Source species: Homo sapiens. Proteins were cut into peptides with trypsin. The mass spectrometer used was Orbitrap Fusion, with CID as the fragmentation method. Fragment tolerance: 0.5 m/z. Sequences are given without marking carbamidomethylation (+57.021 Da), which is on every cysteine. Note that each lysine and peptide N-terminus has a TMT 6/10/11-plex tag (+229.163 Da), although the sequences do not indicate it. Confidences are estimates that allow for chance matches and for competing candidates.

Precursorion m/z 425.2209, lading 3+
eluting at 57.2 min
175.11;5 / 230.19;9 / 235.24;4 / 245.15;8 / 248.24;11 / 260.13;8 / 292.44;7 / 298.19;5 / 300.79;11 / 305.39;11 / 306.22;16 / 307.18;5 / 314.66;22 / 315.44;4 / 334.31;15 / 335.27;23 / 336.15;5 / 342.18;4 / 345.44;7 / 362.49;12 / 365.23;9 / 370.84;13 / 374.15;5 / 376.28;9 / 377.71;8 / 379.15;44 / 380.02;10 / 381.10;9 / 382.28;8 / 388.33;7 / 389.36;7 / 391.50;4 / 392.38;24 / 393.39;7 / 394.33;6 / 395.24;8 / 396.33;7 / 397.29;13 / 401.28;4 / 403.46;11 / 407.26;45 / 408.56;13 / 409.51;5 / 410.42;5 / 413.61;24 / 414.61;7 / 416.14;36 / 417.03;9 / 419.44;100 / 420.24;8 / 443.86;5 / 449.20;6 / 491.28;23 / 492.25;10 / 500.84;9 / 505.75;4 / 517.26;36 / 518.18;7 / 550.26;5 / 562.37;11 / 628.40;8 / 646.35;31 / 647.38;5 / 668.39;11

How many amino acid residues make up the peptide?
8 residues in total.

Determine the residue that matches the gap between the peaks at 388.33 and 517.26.
A residue mass of 129.04, that of glutamate (E), matches the observed gap of 128.93.

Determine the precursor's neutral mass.
1272.641 Da, i.e. (m/z − 1.00728) × 3.

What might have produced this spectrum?
FNHEENVR - 0.99

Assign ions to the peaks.
y1 at 175.11, y3 at 388.33, y4 at 517.26, y5 at 646.35, y6(2+) at 392.38, y7(2+) at 449.20, b2 at 491.28, b4(2+) at 379.15, b6(2+) at 500.84, b3(2+) or y5-18(2+) at 314.66, prec-18(3+) at 419.44, b2 iso1 at 492.25, y4 iso1 at 518.18, y5 iso1 at 647.38

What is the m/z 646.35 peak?
m/z 646.35, ion y5, the last 5 residues (EENVR), charge 1+.

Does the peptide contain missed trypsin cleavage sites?
Count: 0.

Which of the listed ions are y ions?
y1, y3, y4, y5, y6 and y7.